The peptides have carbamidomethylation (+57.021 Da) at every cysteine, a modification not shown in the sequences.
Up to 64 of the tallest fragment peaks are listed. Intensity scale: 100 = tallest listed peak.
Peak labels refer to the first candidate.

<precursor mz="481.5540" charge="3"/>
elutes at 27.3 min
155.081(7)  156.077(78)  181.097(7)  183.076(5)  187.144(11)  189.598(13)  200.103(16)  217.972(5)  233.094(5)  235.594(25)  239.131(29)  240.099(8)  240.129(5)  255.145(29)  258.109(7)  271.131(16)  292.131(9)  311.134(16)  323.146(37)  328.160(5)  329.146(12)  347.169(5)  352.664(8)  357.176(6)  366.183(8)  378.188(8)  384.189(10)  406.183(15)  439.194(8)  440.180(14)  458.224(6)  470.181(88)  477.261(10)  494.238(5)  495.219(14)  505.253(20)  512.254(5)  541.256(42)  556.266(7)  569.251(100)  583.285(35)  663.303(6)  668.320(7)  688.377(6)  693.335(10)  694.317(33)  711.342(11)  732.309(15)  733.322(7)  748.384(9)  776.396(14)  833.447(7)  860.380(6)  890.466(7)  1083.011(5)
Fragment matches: [(156.077, "y1"), (200.103, "int. QA"), (235.594, "b5^2+"), (240.099, "int. QE-H2O"), (255.145, "y2"), (258.109, "int. QE"), (292.131, "int. YQ"), (311.134, "int. AQE-H2O"), (323.146, "b4"), (328.160, "int. QAQ"), (329.146, "int. AQE"), (347.169, "y6-H2O^2+"), (357.176, "int. QEV"), (384.189, "y3"), (406.183, "b5-CH4SO"), (470.181, "b5"), (494.238, "y4-H2O"), (495.219, "y4-NH3"), (505.253, "b6-CH4SO"), (541.256, "a6"), (569.251, "b6"), (583.285, "y5"), (668.320, "b7-CH4SO"), (693.335, "y6-H2O"), (694.317, "y6-NH3"), (711.342, "y6"), (732.309, "b7"), (860.380, "b8")]
Sequence: HGAGM[+15.9949]VYQAQEVH
P(correct): 0.98
Alternatives: n/a
Modifications: oxidation on M5
Backbone bonds with an ion: 8 of 12
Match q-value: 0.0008
Protein match: Trans-1,2-dihydrobenzene-1,2-diol dehydrogenase (RvY_10670-1, A0A1D1VDI1)
Taxon: Ramazzottius varieornatus
Termini: one end was not made by the enzyme

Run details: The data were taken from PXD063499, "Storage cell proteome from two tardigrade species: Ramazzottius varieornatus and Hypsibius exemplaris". Species listed for the study: Ramazzottius varieornatus and Hypsibius exemplaris. Sample details: material: storage cells; treatment: starved 48 h. Protease used: trypsin. These are HCD spectra acquired on Orbitrap Exploris 480.